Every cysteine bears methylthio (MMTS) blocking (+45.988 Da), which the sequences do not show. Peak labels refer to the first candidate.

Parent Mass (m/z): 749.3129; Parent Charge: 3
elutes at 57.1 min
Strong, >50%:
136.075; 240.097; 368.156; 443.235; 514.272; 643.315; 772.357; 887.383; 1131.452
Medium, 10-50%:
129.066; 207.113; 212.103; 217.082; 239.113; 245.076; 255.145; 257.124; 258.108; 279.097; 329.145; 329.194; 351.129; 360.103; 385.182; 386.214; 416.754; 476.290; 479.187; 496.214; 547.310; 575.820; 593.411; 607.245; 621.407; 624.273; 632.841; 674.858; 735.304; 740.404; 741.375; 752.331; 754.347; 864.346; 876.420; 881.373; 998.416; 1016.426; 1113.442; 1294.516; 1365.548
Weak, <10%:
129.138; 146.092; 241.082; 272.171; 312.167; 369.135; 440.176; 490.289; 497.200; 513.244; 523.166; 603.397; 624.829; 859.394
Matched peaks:
y2 272.171
y3 329.194
y4 386.214
y5 443.235
y6 514.272
y7 643.315
y8 772.357
y9 887.383
y10 1016.426
y11 1131.452
y12 1294.516
y13 1365.548
b2 240.097
b3 368.156
b4 496.214
b5 624.273
b6 752.331
b7 881.373
y2-NH3 255.145
y3-NH3 312.167
y8-H2O 754.347
y10-H2O 998.416
y11-H2O 1113.442
b3-NH3 351.129
b4-NH3 479.187
b5-NH3 607.245
b6-NH3 735.304
b7-NH3 864.346
a2 212.103
int(AG) 129.066
int(DE-CO) 217.082
int(DE) 245.076
int(QQ) 257.124
int(QE) 258.108
int(YD) 279.097
int(QEA) 329.145
int(DED) 360.103
int(QQQ) 385.182
int(QQQQ) 513.244
int(YDED) 523.166
Imm-Y 136.075
Possible peptides:
1) [Gln->pyro-Glu]-QQQQQQEAYDEDEEAGGGPR: 99%
Chemical formula: C90H132N28O40
Error: +0.6 ppm
Intensity explained: 81%
Bond coverage: 17 of 19
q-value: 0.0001
Protein: Uncharacterized protein (Mp_5g00390, A0AAF6BDF6)
Location: 396-415
Neutral mass: 2244.917 Da

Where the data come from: organism=Marchantia polymorpha. Enzyme used for proteolysis: trypsin. Precursors were fragmented using HCD; instrument: Orbitrap Exploris 480.